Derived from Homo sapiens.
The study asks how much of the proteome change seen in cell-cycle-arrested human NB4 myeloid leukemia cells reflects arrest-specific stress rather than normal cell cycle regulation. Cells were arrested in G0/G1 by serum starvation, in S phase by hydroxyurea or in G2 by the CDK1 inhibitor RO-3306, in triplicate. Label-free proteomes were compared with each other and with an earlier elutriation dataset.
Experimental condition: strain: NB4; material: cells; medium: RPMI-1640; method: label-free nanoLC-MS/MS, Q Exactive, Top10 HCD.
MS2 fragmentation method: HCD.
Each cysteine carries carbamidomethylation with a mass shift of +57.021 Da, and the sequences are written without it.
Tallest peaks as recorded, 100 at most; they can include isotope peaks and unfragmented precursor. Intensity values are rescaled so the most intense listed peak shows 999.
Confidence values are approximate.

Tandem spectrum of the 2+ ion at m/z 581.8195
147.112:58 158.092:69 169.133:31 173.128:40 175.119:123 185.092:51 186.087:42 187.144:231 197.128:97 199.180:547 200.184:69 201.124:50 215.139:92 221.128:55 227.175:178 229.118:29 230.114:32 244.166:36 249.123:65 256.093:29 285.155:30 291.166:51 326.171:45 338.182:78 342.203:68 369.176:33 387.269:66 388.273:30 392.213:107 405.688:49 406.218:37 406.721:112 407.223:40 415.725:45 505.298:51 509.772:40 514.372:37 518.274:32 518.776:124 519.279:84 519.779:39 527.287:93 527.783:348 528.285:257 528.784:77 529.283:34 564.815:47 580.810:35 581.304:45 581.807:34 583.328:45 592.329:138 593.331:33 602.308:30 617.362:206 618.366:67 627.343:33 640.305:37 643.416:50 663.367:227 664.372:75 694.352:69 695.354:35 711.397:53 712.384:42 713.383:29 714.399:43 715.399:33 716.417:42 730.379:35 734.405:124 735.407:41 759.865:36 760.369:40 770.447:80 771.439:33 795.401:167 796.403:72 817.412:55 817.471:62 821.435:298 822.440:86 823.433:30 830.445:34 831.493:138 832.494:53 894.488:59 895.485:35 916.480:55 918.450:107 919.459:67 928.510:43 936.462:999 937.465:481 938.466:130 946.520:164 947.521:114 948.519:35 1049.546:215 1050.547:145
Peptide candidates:
1. ILDSAASLTGSK - 99%
Molecular formula: C49H87N13O19
Source protein: Proliferation marker protein Ki-67 (MKI67, P46013)
Residues whose order the peaks leave open: G10-S11
Ion assignments: 147.112 -> y1, 173.128 -> SL-CO internal, 187.144 -> LT-CO internal, 197.128 -> LT-H2O internal, 199.180 -> a2, 200.184 -> a2 isotope, 201.124 -> SL internal, 215.139 -> LT internal, 227.175 -> b2, 229.118 -> LD internal, 230.114 -> SAA internal, 291.166 -> y3, 342.203 -> b3, 392.213 -> y4, 505.298 -> y5, 592.329 -> y6, 593.331 -> y6 isotope, 663.367 -> y7, 664.372 -> y7 isotope, 734.405 -> y8, 735.407 -> y8 isotope, 821.435 -> y9, 822.440 -> y9 isotope, 918.450 -> y10-H2O, 919.459 -> y10-H2O isotope, 936.462 -> y10, 937.465 -> y10 isotope, 938.466 -> y10 2nd isotope, 1049.546 -> y11, 1050.547 -> y11 isotope